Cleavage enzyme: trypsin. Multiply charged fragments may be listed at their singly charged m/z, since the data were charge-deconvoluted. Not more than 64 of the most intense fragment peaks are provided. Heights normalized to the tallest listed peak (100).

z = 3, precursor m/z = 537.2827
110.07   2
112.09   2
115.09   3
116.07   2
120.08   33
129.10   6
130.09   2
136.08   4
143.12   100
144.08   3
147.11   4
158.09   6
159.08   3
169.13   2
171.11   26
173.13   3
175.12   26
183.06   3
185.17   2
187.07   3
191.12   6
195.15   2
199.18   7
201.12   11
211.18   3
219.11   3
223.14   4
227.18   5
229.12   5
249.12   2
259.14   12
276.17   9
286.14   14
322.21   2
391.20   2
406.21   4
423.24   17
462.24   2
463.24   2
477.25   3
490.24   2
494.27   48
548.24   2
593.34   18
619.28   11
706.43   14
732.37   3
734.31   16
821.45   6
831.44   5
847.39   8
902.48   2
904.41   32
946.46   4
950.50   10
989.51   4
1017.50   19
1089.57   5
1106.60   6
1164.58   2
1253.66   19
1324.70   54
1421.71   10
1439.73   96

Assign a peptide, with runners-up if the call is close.
GLDAFREDLVAFTR (prob. 99%)

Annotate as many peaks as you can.
112.09 -> imm(R-NH3), 120.08 -> imm(F), 143.12 -> a2, 158.09 -> y1-NH3, 159.08 -> internal DA-CO, 171.11 -> b2, 175.12 -> y1, 187.07 -> internal DA, 191.12 -> internal AF-CO, 201.12 -> internal LD-CO, 219.11 -> internal AF, 229.12 -> internal LD, 249.12 -> internal FT, 259.14 -> y2-NH3, 276.17 -> y2, 286.14 -> b3, 406.21 -> y3-NH3, 423.24 -> y3, 477.25 -> y4-NH3, 490.24 -> internal DAFR, 494.27 -> y4, 548.24 -> internal FRED, 593.34 -> y5, 706.43 -> y6, 821.45 -> y7, 904.41 -> b8, 950.50 -> y8, 989.51 -> a9, 1017.50 -> b9, 1089.57 -> y9-NH3, 1106.60 -> y9, 1253.66 -> y10, 1324.70 -> y11, 1421.71 -> y12-H2O, 1439.73 -> y12

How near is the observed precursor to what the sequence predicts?
Error in ppm: +0.2 (calculated m/z 537.2826).

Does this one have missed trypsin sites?
1, C-terminal to R6.

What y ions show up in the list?
y1, y2, y3, y4, y5, y6, y7, y8, y9, y10, y11 and y12.